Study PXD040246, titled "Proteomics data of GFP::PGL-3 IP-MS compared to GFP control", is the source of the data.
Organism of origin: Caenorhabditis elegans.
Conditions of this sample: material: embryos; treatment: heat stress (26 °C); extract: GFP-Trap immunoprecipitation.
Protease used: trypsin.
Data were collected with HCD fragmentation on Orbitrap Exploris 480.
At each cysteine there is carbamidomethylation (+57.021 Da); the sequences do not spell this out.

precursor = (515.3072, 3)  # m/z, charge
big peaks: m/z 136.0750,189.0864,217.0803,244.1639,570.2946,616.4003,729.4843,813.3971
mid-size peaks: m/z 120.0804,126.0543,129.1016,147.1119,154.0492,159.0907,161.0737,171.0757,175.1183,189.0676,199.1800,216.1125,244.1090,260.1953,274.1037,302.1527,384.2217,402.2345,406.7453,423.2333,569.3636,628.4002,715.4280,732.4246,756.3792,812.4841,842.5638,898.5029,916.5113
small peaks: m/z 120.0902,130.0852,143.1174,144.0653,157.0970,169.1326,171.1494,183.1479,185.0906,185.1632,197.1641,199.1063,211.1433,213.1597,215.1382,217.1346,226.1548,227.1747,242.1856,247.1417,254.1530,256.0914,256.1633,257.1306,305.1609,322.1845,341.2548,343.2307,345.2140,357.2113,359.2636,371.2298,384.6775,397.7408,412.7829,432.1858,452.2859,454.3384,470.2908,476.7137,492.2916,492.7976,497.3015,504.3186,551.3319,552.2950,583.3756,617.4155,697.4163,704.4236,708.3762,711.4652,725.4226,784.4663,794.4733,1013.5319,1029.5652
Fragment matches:
- immonium Y, 136.0750
- y2, 244.1639
- b5, 569.3636
- b6, 732.4246
- y7, 715.4280
- y1-H2O, 129.1016
- y8(2+), 406.7453
- y4-H2O, 384.2217
- y8, 812.4841
- y4, 402.2345
- y6, 628.4002
- y1, 147.1119
- b8, 916.5113
- b8-H2O, 898.5029
- y8-H2O, 794.4733
- y2-H2O, 226.1548
- y5-H2O, 497.3015
- y1-NH3, 130.0852
- y3, 345.2140
- b3, 341.2548
- b2, 242.1856
- y7-H2O, 697.4163
- internal-SLLG, 371.2298
- b4, 454.3384
- y8-H2O(2+), 397.7408
Leading candidate: KLVIDYPSLLGTPK, probability 99%
Modified residues: none
Precursor mass error: -1.5 ppm
Bonds covered: 11 of 13
Source protein: Hypersensitive to pore-forming toxin protein 40 (hpo-40, Q23647)
Protein positions: 260-273